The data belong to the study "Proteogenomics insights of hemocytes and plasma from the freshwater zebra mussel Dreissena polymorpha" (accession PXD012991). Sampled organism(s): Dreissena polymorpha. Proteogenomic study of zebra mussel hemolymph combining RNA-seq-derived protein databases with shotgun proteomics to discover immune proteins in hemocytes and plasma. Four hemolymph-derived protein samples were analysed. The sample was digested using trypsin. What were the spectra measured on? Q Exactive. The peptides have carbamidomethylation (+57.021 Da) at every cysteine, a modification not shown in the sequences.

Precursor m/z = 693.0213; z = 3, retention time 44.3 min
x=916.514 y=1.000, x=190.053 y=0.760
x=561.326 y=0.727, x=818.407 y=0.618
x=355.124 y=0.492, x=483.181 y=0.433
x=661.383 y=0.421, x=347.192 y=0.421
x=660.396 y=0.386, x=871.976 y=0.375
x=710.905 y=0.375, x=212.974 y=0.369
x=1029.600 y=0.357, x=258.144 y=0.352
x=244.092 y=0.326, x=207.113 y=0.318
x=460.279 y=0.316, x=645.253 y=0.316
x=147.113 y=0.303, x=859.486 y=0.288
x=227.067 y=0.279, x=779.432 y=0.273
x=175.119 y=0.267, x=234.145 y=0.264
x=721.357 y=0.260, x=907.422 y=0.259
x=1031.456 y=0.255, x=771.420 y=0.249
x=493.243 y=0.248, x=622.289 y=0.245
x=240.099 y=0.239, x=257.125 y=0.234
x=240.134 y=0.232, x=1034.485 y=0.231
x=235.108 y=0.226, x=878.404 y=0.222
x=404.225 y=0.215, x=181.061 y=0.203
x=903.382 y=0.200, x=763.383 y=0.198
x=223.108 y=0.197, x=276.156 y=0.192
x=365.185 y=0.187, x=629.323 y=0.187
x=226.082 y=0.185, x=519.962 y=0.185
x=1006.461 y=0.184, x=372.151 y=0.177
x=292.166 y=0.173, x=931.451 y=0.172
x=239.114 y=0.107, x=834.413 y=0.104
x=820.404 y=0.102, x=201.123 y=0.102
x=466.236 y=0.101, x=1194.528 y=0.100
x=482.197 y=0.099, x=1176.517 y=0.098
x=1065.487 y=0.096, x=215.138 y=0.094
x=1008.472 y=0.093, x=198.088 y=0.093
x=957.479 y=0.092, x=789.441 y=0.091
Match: QDQQYKEQLGAQVTLAEK, probability 99%
Modified residues: none | Calculated mass: 2076.0487 Da | Explained intensity: 46% | Bond coverage: 12 of 17 | Protein: Dolichyl-diphosphooligosaccharide--protein glycosyltransferase subunit 1 (DPMN_005286, A0A9D4MRV9)
Fragment matches: 147.113: y1, 201.123: internal-VT, 215.138: internal-TL, 226.082: b2-H2O, 227.067: b2-NH3, 244.092: b2, 257.125: internal-QQ, 258.144: y2-H2O, 276.156: y2, 292.166: internal-YK, 347.192: y3, 355.124: b3-NH3, 372.151: b3, 460.279: y4, 482.197: b4-H2O, 483.181: b4-NH3, 561.326: y5, 660.396: y6, 771.420: y7-NH3, 789.441: y14(2+), 859.486: y8, 903.382: b7-NH3, 916.514: y9, 957.479: b17-NH3(2+), 1029.600: y10, 1031.456: b8-NH3